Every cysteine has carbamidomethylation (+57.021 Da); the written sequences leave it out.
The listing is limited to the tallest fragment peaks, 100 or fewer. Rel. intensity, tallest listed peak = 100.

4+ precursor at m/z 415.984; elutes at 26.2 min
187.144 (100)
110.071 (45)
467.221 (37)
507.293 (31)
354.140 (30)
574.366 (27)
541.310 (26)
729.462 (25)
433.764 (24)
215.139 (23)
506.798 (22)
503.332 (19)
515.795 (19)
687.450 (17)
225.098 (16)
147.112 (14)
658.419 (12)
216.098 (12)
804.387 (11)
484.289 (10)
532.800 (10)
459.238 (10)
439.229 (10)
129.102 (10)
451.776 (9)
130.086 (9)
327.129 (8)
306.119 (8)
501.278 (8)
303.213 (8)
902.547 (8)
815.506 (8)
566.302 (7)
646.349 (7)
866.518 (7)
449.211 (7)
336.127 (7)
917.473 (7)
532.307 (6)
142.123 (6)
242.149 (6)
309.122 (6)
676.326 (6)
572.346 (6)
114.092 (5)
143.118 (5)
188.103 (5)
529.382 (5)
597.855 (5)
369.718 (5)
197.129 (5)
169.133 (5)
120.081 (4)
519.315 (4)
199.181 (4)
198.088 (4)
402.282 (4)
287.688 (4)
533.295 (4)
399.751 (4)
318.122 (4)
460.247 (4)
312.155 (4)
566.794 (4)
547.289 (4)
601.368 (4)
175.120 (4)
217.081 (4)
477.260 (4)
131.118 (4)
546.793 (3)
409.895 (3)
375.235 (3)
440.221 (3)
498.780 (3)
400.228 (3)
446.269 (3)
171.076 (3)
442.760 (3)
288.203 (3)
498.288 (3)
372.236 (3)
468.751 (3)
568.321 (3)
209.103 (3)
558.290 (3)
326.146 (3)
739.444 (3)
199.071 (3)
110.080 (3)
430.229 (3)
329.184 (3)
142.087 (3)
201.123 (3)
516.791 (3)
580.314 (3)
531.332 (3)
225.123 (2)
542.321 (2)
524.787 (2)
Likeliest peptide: HSELINTHAELLRK (0.99)
Molecular formula: C72H121N23O22; Theoretical neutral mass: 1659.9057 Da; Share of listed intensity explained: 37%; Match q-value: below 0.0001; Protein: Huntingtin-interacting protein 1-related protein (Hip1r, Q9JKY5); Neutral mass: 1659.907 Da
Explained peaks:
- 110.071: Imm-H
- 129.102: y1-18
- 130.086: y1-17
- 147.112: y1
- 225.098: b2
- 303.213: y2
- 326.146: a3
- 329.184: internal INT
- 336.127: b3-18
- 354.140: b3
- 433.764: y7^2+
- 439.229: a4
- 449.211: b4-18
- 467.221: b4
- 484.289: y8^2+
- 529.382: y4
- 532.307: y9-18^2+
- 532.800: y9-17^2+
- 541.310: y9^2+
- 580.314: b5
- 597.855: y10^2+
- 658.419: y5
- 729.462: y6
- 866.518: y7
Probable second peptide in the scan: TLQSQLATVRK [z=3] - b2 215.139, y3 402.282, b4 430.229, y4 503.332, b5 558.290, y5 574.366, y6 687.450, y7 815.506, y8 902.547

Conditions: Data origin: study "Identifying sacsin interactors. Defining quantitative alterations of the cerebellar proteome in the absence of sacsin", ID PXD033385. The study covers Homo sapiens and Mus musculus. Mouse cerebellum lysed in 8 M urea, in-solution trypsin digestion, label-free nLC-ESI-MS/MS on Orbitrap Exploris 480; sacsin immunoprecipitation eluates from differentiated SH-SY5Y cells analysed on Q Exactive HF. Sample conditions: strain: C57BL/6; material: cerebellum; genotype: wild type; extract: whole tissue lysate (8 M urea); method: Orbitrap Exploris 480. Proteolysis: trypsin. Fragmentation type: HCD.